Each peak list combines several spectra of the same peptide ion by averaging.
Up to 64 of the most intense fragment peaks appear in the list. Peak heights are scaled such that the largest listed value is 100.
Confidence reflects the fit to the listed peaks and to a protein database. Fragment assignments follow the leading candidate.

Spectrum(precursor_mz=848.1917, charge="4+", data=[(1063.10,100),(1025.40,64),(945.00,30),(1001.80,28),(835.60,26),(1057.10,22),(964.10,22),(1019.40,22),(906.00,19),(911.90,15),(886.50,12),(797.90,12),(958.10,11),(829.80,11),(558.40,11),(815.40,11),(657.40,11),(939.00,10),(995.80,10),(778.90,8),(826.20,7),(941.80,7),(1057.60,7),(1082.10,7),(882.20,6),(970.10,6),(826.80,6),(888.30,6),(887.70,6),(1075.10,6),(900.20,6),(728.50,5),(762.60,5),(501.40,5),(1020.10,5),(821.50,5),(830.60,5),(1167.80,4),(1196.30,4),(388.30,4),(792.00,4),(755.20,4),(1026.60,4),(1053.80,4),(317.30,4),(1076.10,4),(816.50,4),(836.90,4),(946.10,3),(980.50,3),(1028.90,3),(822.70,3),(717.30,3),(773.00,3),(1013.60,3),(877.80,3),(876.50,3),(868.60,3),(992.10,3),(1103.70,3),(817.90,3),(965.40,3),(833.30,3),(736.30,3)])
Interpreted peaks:
317.30: y3+
388.30: y4+
501.40: y5+
558.40: y6+
657.40: y7+
728.50: y8+
778.90: b23+++
797.90: b24+++
815.40: y9+
816.50: y9+ isotope
835.60: b25+++
886.50: y10+
906.00: b17++
911.90: b28+++
945.00: b29+++
964.10: b30+++
970.10: b19++
1001.80: b31+++
1025.40: b32+++
1063.10: b33+++
1075.10: b21++
1103.70: b22++
Likeliest peptide: TPGHPETHNPDLNIETGAGPLGQGIASAVGLAIGK
Probability: 0.99
Monoisotopic mass: 3388.7375 Da; Cleavages seen: 15 of 34; Protein match: Probable transketolase (SPBC2G5.05, Q9URM2); Residues: 103-137; Taxon: Schizosaccharomyces pombe; Residues whose order the peaks leave open: T1-G17, A18-G19, P20-L21, G34-K35

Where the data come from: The sample was taken from Schizosaccharomyces pombe. Spectra were acquired by CID fragmentation. Low-resolution MS/MS; allow 0.5 m/z on fragment masses.